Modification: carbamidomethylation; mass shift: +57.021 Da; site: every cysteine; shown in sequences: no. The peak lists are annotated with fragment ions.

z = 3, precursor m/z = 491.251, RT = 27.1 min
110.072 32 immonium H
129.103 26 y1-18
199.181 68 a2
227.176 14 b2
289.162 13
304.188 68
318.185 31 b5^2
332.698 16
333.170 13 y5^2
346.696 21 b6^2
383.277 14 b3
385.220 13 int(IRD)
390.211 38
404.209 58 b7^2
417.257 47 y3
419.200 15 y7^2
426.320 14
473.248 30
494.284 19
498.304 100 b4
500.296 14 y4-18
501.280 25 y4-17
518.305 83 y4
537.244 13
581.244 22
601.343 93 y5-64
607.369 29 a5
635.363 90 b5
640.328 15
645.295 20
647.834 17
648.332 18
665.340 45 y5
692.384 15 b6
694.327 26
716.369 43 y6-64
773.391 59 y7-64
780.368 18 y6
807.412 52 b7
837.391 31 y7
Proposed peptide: IIRDHGDM[+15.9949]TNRK (99%)
Modifications: oxidation on M8; Formula: C59H102N22O20S; Species: Homo sapiens; Observed mass: 1470.731 Da; Stretches of unproven order: N10-K12

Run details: Sample organism: Homo sapiens. Recorded for this sample: strain: HEK293T; material: cells; method: Q Exactive, data-dependent MS/MS. The protein sample was treated with trypsin for digestion. Fragmentation was carried out by HCD.